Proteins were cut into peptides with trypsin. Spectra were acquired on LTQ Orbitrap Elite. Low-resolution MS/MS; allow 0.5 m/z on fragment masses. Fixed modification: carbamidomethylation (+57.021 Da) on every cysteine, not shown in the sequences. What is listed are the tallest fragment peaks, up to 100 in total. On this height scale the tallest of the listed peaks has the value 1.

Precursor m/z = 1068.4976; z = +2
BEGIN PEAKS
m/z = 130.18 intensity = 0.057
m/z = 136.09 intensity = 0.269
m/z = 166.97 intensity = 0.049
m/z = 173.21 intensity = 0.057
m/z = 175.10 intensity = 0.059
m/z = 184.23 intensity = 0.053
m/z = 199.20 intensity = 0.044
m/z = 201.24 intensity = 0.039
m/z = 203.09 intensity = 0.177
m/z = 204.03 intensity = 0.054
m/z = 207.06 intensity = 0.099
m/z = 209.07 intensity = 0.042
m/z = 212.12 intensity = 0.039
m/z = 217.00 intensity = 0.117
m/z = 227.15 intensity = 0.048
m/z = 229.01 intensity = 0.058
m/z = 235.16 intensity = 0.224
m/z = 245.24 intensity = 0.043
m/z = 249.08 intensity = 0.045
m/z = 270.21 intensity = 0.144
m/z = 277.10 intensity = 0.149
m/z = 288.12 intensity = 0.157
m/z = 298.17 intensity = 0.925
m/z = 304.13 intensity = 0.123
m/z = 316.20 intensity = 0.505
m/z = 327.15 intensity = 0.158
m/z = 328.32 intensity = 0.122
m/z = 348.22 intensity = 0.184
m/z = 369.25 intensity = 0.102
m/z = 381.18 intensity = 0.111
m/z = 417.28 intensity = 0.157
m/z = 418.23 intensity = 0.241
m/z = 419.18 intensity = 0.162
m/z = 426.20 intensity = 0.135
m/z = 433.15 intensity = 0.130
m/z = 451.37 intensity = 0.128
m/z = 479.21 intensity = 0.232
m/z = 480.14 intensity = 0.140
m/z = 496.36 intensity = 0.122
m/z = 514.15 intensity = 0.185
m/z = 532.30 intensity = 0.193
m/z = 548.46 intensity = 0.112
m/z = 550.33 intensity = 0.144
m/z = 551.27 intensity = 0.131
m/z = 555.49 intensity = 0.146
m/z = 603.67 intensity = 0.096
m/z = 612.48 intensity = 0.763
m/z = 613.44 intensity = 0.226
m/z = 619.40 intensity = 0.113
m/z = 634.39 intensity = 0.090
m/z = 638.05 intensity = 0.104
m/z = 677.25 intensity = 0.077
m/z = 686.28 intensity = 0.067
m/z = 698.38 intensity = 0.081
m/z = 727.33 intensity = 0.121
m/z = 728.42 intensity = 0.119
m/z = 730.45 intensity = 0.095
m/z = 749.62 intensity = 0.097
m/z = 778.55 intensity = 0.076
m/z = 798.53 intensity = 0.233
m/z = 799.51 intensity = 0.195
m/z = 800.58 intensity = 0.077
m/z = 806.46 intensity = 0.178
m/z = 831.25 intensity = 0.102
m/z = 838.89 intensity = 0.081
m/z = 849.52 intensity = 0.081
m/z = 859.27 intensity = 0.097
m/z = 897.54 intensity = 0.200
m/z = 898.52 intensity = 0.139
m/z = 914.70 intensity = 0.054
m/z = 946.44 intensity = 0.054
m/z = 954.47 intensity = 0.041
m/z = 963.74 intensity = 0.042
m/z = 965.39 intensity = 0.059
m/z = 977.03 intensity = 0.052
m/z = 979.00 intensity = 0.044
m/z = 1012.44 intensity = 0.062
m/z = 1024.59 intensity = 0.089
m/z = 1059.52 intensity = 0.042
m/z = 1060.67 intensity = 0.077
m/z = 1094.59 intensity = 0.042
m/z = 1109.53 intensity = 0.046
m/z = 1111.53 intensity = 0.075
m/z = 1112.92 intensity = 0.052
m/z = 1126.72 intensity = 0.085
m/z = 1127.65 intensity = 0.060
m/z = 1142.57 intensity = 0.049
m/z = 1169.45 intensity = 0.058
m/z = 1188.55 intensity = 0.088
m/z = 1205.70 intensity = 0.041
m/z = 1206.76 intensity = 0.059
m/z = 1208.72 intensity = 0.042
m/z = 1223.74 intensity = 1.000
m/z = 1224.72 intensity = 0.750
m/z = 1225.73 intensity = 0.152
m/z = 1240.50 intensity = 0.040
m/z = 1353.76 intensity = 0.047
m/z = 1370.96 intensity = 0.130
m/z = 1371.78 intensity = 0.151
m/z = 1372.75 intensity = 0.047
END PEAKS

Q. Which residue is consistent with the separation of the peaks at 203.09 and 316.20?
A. The residue matching the gap of 113.11 is leucine or isoleucine (L/I), residue mass 113.08.

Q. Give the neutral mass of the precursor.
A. 2134.981 Da; that is (m/z − 1.00728) times 2.

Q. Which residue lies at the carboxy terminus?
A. That is lysine (K).

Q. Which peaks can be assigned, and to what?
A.
418.23 y_4
555.49 y_5
612.48 y_6
727.33 y_7
798.53 y_8
897.54 y_9
1012.44 y_10
1126.72 y_11
1223.74 y_12
1370.96 y_13
203.09 b_2
316.20 b_3
479.21 b_4
550.33 b_5
130.18 y_1-NH3
1109.53 y_11-NH3
1205.70 y_12-H2O
1206.76 y_12-NH3
1353.76 y_13-NH3
298.17 b_3-H2O
532.30 b_5-H2O
619.40 b_6-H2O
175.10 a_2
288.12 a_3
451.37 a_4
1059.52 parent-H2O 2+
136.09 imm Y
613.44 y_6 13C
898.52 y_9 13C
1127.65 y_11 13C
1224.72 y_12 13C

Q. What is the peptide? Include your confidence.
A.
1. DSIYASEFPNDVADGHASLK	high

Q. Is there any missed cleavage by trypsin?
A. None were missed.

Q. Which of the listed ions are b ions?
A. b2, b3, b4 and b5.

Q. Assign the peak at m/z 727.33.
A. The ion y_7 gives the peak at m/z 727.33; it corresponds to the last 7 residues (DGHASLK), charge 1+.

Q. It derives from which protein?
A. Minor extracellular protease vpr (FOXG_14564, A0A0J9WTI6), residues 652 to 671.